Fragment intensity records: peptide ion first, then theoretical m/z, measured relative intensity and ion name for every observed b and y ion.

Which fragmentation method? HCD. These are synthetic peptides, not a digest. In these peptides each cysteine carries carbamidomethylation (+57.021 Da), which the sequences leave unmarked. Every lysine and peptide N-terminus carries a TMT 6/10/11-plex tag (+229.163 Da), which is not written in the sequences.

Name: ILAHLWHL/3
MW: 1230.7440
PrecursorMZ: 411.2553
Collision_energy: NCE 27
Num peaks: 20
132.102 18 y1+
269.161 38 y2+
332.721 54 b4++
343.254 20 b1+
353.195 22 y5++
388.714 3 y6++
389.263 21 b5++
445.256 2 y7++
455.240 20 y3+
456.338 39 b2+
482.303 10 b6++
527.375 100 b3+
550.832 24 b7++
568.324 24 y4+
664.434 16 b4+
705.383 6 y5+
776.420 1 y6+
777.518 12 b5+
889.504 1 y7+
963.598 10 b6+

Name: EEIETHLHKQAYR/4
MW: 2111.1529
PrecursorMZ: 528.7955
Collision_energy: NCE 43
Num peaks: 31
175.119 40 y1+
338.182 6 y2+
344.536 9 y6+++
359.213 29 b1+
382.231 2 y7+++
409.219 8 y3+
427.917 6 y8+++
447.772 36 y5++
461.600 3 y9+++
484.748 8 b6++
488.255 100 b2+
516.301 87 y6++
525.968 2 b9+++
537.278 15 y4+
541.290 2 b7++
568.654 2 b10+++
572.843 60 y7++
601.339 40 b3+
641.372 11 y8++
646.688 1 b12+++
691.896 8 y9++
730.382 54 b4+
756.418 3 y10++
831.430 31 b5+
877.481 9 y12++
894.536 3 y5+
968.489 3 b6+
969.528 2 b12++
1031.595 3 y6+
1081.573 1 b7+
1144.679 2 y7+

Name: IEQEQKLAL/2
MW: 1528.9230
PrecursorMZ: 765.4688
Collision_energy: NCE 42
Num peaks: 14
132.102 1 y1+
343.254 100 b1+
472.297 93 b2+
600.355 49 b3+
607.861 65 b6++
664.403 24 b7++
673.481 26 y4+
699.922 10 b8++
729.398 53 b4+
801.540 18 y5+
857.457 43 b5+
930.582 10 y6+
1187.683 12 y8+
1214.714 3 b6+